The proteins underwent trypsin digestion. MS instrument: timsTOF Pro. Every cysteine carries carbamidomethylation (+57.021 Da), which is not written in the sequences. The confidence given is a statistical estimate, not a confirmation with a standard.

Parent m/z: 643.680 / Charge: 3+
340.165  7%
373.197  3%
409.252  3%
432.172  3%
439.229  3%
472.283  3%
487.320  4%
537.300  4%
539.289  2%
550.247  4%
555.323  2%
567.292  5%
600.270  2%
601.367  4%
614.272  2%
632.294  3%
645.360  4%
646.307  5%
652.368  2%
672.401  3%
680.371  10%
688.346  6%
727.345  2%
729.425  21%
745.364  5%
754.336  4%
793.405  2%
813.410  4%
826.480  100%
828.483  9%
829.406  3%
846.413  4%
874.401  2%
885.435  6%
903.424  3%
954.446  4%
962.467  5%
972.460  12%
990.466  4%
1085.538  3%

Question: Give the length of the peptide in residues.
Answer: It has 20 residues.

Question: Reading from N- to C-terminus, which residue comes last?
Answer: Lysine, K.

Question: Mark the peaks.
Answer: 487.320 [y4]; 601.367 [y5 +N]; 672.401 [y6 +A]; 729.425 [y7 +G]; 826.480 [y8 +P]; 472.283 [b5]; 688.346 [b7 +TD]; 745.364 [b8 +G]; 846.413 [b9 +T]; 903.424 [b10 +G]; 990.466 [b11 +S]; 555.323 [b6-H2O]; 727.345 [b8-H2O]; 885.435 [b10-H2O]; 972.460 [b11-H2O]; 1085.538 [b12-H2O]; 962.467 [a11]; 439.229 [PGANV internal]

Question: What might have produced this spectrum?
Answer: VTGTITDGTGSLPGANVQIK
ID confidence: very high
Lower-ranked matches: none found

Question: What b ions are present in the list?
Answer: b5, b7, b8, b9, b10 and b11.

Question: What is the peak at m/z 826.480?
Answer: The signal at m/z 826.480 corresponds to y8, namely the last 8 residues (PGANVQIK), charge 1+.

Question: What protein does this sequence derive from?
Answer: TonB-dependent receptor (BKM63_04855, A0A1J7BY14), residues 26 to 45; number of other genes with the same peptide: 1.